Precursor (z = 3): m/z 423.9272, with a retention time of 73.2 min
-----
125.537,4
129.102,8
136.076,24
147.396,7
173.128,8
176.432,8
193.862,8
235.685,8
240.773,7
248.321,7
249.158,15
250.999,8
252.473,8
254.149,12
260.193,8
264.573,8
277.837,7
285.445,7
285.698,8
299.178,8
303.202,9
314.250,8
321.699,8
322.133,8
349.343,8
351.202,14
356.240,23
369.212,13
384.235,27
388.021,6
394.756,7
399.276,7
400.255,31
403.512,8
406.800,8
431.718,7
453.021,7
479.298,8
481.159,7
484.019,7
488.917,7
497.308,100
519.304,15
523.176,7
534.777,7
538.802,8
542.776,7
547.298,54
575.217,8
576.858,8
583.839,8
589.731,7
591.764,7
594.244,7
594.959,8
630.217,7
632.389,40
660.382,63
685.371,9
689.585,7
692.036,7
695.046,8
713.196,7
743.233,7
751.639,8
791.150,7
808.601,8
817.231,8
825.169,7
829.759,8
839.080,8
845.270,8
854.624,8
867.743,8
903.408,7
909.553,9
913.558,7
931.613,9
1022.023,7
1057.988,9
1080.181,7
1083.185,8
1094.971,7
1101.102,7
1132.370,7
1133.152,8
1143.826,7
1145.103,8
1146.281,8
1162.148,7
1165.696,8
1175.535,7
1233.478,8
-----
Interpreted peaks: 497.31 y(5) | 660.38 b(5) | 547.30 b(4) | 632.39 a(5) | 400.26 y(4) | 384.24 b(3) | 136.08 imm Y | 356.24 a(3) | 249.16 y(5)++ | 519.30 a(4) | 351.20 int PPGV | 254.15 int PGV | 303.20 y(3) | 129.10 y(1)-H2O
What it could be: {"RNIYILPPGVK": 0.99}
Molecular formula: C60H100N16O14
Monoisotopic mass: 1268.7605 Da
Mass error: -0.6 ppm
Matched intensity: 42%
Cleavages seen: 6 of 10
Observed mass: 1268.760 Da
Stretches of unproven order: R1-I3, G9-K11

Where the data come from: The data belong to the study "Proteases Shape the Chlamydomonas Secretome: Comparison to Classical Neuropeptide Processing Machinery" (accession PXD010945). Organism of origin: Chlamydomonas reinhardtii. Experimental condition: material: soluble secretome of mating gametes; extract: SDS-PAGE gel slice, tryptic digest. Protease for the digest: trypsin. Spectra were acquired on Orbitrap Fusion.